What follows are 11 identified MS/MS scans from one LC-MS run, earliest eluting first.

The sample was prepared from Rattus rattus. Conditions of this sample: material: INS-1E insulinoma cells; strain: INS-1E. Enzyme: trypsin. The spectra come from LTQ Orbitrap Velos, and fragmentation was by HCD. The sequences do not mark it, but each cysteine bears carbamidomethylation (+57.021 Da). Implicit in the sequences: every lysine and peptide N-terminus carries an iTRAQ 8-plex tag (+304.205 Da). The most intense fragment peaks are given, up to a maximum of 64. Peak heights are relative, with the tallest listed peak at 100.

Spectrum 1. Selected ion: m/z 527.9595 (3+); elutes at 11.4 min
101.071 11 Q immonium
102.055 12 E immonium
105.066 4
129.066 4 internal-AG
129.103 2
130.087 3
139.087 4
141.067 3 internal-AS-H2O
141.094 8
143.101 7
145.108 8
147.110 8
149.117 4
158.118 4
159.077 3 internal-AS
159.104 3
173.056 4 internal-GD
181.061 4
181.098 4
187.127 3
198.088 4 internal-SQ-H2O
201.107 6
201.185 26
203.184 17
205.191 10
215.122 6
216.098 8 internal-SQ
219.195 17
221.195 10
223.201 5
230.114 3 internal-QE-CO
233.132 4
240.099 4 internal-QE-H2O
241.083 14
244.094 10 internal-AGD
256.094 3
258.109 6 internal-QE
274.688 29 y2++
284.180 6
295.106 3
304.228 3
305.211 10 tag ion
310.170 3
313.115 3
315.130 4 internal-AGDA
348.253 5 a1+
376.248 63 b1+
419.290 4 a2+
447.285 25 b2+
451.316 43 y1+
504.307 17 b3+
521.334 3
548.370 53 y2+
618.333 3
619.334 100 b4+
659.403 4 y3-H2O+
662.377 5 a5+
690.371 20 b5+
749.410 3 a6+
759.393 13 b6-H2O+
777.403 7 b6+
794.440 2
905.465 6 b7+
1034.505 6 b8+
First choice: AAGDASQEPK
Certainty: 99%
Close rivals: -

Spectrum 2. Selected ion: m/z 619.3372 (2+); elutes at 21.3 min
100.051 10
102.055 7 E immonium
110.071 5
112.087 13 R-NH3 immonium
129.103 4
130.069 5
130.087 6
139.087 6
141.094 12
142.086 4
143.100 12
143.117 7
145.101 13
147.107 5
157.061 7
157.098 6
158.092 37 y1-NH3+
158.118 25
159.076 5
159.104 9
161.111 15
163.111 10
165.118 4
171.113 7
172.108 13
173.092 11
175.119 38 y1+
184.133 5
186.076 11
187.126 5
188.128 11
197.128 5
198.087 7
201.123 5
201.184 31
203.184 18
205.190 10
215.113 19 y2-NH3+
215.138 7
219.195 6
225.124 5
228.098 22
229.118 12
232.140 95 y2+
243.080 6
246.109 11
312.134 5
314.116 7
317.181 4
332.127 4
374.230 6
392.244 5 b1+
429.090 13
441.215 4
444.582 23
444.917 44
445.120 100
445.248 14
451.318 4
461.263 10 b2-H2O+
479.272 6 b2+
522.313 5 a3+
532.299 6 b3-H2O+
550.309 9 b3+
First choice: SSAVELDGR
Certainty: 99%
Close rivals: -

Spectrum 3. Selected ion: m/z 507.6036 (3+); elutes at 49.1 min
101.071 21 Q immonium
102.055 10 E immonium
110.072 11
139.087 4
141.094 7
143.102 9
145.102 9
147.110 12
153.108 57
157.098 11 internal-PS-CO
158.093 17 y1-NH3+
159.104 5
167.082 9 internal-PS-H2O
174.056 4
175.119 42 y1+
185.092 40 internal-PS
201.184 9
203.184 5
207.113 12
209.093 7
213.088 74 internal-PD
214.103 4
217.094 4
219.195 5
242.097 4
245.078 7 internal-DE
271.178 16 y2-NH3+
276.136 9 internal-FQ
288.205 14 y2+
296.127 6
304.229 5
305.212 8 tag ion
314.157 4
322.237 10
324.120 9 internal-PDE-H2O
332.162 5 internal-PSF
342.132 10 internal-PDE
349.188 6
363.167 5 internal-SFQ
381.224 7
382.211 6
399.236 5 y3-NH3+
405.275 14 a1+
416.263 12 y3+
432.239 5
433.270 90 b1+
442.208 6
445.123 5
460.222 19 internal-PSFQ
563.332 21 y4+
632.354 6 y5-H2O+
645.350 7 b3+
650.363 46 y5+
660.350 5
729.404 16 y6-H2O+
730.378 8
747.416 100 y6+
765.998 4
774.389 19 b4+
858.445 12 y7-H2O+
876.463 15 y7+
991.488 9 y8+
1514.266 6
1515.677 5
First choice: QPDEPSFQIR
Certainty: 99%
Close rivals: -

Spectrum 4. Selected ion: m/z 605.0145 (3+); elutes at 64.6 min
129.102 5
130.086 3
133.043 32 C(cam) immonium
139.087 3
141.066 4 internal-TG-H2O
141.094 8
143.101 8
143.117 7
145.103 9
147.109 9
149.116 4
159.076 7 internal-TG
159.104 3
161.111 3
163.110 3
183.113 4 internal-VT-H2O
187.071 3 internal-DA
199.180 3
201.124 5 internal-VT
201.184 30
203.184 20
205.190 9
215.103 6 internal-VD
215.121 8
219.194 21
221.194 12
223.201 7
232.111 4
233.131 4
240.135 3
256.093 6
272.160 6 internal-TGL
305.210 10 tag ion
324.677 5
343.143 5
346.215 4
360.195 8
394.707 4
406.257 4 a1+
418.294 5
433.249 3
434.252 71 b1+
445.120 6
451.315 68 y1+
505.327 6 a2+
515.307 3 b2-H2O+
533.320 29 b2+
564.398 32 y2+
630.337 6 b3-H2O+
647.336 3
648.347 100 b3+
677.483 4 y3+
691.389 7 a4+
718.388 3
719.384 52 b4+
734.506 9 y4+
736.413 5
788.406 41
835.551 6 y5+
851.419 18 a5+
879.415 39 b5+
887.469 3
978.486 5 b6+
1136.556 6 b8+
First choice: EVDACVTGLLK
Certainty: 99%
Close rivals: -

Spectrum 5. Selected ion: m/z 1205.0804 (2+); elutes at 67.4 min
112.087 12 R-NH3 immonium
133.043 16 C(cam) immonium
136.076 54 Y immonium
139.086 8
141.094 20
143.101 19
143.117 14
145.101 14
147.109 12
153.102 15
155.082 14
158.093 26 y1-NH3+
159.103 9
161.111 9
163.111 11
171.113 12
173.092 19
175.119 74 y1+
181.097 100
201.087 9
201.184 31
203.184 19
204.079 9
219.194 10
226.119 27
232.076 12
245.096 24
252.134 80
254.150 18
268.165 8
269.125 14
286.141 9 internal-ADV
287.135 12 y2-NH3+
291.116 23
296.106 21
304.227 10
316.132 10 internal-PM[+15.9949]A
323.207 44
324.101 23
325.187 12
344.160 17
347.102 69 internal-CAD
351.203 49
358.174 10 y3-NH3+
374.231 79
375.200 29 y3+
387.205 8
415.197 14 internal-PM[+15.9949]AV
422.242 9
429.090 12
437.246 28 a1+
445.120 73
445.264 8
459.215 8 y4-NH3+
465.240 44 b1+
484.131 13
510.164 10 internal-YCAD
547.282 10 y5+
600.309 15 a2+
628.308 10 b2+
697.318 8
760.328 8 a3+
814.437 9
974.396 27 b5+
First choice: CYCADVIYPM[+15.9949]AVVATAER
Certainty: 90%
Close rivals: -

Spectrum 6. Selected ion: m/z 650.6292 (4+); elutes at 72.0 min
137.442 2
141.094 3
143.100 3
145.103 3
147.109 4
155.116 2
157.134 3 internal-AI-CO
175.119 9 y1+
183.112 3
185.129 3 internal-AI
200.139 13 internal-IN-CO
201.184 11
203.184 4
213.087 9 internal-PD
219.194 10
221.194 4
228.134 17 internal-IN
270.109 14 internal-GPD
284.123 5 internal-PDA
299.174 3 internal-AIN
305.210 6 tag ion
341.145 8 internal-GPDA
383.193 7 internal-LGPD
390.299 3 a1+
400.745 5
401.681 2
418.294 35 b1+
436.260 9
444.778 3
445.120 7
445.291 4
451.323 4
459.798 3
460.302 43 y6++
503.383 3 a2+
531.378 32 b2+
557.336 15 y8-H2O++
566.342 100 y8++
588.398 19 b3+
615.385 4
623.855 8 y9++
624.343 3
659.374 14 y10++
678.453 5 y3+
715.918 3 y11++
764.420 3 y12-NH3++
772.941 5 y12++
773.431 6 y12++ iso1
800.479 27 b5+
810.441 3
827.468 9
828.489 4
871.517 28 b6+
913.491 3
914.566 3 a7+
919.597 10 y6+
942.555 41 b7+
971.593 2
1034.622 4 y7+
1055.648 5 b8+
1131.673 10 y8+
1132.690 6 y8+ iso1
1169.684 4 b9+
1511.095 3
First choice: LLGPDAAINLADPDGALAKR
Certainty: 99%
Close rivals: -

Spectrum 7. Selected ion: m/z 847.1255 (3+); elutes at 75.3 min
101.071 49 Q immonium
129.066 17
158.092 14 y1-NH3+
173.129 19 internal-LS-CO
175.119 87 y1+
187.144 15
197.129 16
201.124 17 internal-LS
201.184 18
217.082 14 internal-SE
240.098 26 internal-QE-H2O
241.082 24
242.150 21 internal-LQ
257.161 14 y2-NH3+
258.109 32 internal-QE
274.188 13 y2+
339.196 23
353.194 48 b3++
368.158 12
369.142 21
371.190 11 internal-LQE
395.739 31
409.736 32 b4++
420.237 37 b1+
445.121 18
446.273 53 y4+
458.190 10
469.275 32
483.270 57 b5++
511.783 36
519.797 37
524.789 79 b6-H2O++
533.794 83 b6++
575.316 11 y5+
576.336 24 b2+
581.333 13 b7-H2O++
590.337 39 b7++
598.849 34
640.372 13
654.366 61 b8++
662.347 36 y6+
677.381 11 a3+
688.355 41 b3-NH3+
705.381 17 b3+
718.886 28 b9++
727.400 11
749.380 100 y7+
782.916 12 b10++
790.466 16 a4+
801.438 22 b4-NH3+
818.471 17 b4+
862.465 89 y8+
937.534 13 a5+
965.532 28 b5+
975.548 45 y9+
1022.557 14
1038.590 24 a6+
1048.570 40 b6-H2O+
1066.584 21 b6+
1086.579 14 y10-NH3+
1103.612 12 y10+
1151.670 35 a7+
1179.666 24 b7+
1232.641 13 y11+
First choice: DREIFTLQEQLLSSEATVR
Certainty: 99%
Close rivals: -

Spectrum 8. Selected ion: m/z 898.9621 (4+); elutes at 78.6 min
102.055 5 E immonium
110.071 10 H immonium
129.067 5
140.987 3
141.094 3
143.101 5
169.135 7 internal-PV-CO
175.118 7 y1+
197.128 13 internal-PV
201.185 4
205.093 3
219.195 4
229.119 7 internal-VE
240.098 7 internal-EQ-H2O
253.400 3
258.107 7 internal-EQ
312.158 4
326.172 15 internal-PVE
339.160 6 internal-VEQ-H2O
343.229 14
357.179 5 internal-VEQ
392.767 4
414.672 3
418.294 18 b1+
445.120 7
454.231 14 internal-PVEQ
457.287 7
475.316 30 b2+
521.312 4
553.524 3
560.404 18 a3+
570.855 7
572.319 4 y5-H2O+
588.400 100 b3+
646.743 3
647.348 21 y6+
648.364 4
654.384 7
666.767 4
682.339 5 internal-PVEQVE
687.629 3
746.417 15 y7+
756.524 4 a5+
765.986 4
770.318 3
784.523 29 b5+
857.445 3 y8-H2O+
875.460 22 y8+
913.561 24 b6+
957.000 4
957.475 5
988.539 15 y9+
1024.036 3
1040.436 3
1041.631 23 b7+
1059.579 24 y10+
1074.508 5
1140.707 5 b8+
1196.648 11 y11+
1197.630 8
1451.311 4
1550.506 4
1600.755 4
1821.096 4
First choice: LGLPVEQVELSM[+15.9949]GM[+15.9949]SVDFQHAIEVGSTNIR
Certainty: 90%
Close rivals: -

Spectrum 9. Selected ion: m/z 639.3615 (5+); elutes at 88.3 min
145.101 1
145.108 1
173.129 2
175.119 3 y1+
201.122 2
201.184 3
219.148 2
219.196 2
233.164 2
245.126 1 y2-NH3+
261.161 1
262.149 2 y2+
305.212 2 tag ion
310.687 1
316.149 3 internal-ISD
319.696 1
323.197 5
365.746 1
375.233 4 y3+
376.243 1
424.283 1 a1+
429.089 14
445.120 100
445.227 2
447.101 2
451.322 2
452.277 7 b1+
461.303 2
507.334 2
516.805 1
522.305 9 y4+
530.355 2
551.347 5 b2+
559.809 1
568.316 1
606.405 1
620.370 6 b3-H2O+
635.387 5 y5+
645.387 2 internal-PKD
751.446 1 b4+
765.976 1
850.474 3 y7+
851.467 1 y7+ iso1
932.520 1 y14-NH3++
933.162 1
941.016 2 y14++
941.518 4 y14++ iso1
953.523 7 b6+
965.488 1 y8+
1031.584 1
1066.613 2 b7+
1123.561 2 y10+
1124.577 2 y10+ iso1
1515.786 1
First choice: FVSISDLFVPKDLGTDSQIFISR
Certainty: 99%
Close rivals: -

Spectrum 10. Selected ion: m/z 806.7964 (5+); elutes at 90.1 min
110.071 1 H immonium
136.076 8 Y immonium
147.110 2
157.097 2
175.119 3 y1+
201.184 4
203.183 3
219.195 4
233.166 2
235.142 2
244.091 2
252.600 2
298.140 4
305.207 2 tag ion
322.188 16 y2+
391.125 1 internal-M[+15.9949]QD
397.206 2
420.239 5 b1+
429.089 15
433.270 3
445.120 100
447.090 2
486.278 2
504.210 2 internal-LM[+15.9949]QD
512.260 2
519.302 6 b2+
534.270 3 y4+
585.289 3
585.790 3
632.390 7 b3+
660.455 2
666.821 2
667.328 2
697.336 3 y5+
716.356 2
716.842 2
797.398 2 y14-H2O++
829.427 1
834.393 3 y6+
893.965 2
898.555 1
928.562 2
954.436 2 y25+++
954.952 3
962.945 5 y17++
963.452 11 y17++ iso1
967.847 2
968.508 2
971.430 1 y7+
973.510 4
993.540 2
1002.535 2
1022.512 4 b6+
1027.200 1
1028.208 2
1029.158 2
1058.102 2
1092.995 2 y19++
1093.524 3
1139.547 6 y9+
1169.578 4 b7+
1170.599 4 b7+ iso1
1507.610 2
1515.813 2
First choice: DVLM[+15.9949]QDFYVVESVFLPSEGSNLTPAHHYPDFR
Certainty: 90%
Close rivals: -

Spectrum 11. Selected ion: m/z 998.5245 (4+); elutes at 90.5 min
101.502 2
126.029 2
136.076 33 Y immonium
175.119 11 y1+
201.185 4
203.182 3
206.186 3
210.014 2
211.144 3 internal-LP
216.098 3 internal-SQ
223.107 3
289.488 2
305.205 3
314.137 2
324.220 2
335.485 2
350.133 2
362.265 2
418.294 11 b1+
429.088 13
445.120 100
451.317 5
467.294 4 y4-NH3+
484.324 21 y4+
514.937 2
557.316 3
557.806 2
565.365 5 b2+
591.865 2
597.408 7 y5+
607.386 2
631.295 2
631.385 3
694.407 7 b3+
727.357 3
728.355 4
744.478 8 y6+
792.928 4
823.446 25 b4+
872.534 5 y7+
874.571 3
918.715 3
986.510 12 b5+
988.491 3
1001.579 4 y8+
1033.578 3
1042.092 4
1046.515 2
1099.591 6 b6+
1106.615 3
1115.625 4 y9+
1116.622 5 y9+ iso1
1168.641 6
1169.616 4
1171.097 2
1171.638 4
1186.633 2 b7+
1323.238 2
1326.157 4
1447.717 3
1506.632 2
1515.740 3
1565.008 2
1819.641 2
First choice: LFEEYISYSSQEETQANRVALLNEQFLPLVR
Certainty: 90%
Close rivals: -